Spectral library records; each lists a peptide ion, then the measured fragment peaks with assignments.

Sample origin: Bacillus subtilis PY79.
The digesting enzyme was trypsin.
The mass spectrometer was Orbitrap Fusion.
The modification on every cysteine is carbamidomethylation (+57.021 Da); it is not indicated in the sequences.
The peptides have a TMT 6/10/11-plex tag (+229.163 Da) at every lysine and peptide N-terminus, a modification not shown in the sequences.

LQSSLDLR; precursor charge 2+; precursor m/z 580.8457
110.072 (0.08)
120.081 (0.03)
136.076 (0.02)
156.113 (0.03)
158.093 (0.04) [y1-NH3]
175.119 (0.17) [y1]
176.160 (0.05)
188.160 (0.04)
201.124 (0.02)
230.171 (0.35) [intact tag]
248.181 (0.16)
259.273 (1.00)
271.177 (0.06) [y2-NH3]
273.213 (0.03)
288.204 (0.77) [y2]
315.260 (0.08) [a1]
343.255 (0.11) [b1]
345.198 (0.15)
376.277 (0.15)
398.298 (0.05)
447.314 (0.05)
458.283 (0.02)
471.314 (0.09) [b2]
478.287 (0.02)
497.366 (0.05)
504.336 (0.02)
518.351 (0.03)
525.362 (0.03)
529.320 (0.02)
534.347 (0.02)
546.288 (0.03)
558.346 (0.05) [b3]
607.331 (0.05)
617.384 (0.02) [a4]
627.368 (0.03) [b4-H2O]
645.379 (0.12) [b4]
647.431 (0.02)
655.352 (0.03)
683.351 (0.04)
690.380 (0.02) [y6]
703.476 (0.02)
719.427 (0.02)
730.468 (0.03) [a5]
735.389 (0.05)
758.463 (0.06) [b5]
801.505 (0.04)
815.557 (0.03)
816.560 (0.09)
818.438 (0.05) [y7]
855.478 (0.02) [b6-H2O]
856.467 (0.02) [b6-NH3]
873.490 (0.58) [b6]
903.642 (0.03)
931.520 (0.04)
985.539 (0.06)
1002.556 (0.22)
1002.626 (0.03)
1032.684 (0.03)
1117.676 (0.03)
1145.770 (0.03)
1157.659 (0.04)
1160.681 (0.23) [precursor]
1174.670 (0.02)
1309.733 (0.03)
Estimated confidence: 0.99